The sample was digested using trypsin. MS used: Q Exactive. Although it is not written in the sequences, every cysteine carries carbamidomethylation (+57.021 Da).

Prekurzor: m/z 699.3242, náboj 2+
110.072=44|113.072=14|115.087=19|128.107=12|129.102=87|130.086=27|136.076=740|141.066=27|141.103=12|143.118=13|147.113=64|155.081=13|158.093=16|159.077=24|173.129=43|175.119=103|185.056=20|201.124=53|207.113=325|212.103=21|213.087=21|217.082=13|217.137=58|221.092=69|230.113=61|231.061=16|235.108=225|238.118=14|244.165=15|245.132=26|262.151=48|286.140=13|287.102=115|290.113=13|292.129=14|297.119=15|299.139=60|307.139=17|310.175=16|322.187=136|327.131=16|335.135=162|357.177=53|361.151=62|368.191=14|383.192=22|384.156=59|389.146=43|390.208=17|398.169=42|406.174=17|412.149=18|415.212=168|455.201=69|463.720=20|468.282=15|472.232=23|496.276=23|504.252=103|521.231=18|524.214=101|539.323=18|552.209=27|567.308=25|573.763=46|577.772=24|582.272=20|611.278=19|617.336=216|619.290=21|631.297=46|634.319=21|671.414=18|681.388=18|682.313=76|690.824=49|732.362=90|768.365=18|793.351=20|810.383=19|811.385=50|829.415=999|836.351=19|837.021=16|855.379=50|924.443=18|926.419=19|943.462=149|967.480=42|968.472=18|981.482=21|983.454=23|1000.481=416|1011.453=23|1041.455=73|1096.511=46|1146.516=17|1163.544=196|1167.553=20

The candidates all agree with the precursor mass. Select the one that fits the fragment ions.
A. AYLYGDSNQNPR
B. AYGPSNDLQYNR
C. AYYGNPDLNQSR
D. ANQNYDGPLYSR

C (AYYGNPDLNQSR). Matches among the b and y ions: 4 for A, 5 for B, 15 for C and 2 for D.

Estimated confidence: 99%
Marked peaks: Y immonium at 136.076, y1-NH3 at 158.093, y1 at 175.119, a2 at 207.113, NP internal at 212.103, PD internal at 213.087, YG internal at 221.092, b2 at 235.108, y2 at 262.151, YY-CO internal at 299.139, YY internal at 327.131, YGN internal at 335.135, YYG internal at 384.156, y3 at 390.208, b3 at 398.169, y7++ at 415.212, y8-NH3++ at 463.720, y8++ at 472.232, y4 at 504.252, b5-NH3 at 552.209, y10-NH3++ at 573.763, y10++ at 582.272, y5 at 617.336, y6 at 732.362, y7 at 829.415, y8 at 943.462, y9-NH3 at 983.454, y9 at 1000.481, y10-NH3 at 1146.516, y10 at 1163.544